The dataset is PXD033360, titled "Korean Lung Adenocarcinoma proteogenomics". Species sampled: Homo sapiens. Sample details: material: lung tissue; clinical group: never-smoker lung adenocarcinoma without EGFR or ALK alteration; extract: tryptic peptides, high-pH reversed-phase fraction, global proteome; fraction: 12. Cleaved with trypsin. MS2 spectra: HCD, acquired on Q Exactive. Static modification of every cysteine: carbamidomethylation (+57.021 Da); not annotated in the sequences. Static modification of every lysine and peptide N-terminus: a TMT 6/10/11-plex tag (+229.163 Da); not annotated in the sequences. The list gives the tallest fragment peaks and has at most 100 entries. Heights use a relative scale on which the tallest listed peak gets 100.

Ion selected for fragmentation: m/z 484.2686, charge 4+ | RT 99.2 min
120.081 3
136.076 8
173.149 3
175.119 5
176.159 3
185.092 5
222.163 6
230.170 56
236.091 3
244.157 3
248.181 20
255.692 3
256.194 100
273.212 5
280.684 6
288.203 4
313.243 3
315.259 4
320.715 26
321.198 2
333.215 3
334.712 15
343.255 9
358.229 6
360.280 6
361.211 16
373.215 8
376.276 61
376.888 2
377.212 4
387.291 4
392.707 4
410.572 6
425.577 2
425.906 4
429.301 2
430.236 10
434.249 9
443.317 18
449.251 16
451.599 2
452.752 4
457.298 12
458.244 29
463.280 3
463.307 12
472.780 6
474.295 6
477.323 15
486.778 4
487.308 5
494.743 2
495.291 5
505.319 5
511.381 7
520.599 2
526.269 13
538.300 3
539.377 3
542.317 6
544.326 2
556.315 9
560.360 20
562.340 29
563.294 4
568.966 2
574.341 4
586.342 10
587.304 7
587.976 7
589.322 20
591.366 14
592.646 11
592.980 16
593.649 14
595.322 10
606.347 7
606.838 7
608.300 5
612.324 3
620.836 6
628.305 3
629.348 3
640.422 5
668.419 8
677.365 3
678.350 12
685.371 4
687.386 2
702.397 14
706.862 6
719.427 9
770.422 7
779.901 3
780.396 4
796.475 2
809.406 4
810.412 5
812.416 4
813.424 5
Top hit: MIDRNLREDGEK
How sure: 0.99
Not ruled out: none
Modifications: only the fixed ones | Molecular formula: C75[13C]8H142N22[15N]2O26S | Theoretical neutral mass: 1933.0457 Da | Neutral mass: 1933.045 Da | Residues whose order the peaks leave open: none
Ion assignments: whole tag 230.170 | y2-H2O 2+ 244.157 | a1 333.215 | b1 361.211 | b4 2+ 373.215 | y1 376.276 | b7 3+ 376.888 | b5 2+ 430.236 | y9 3+ 449.251 | b9 3+ 458.244 | b2 474.295 | b6 2+ 486.778 | y2-H2O 487.308 | y2 505.319 | y7 2+ 538.300 | y3-H2O 544.326 | b7-NH3 2+ 556.315 | y3 562.340 | b3 589.322 | y8 2+ 595.322 | b8-NH3 2+ 620.836 | b8 2+ 629.348 | y4 677.365 | b9-NH3 2+ 678.350 | b10-NH3 2+ 706.862 | b11 2+ 779.901 | b11 2+ iso1 780.396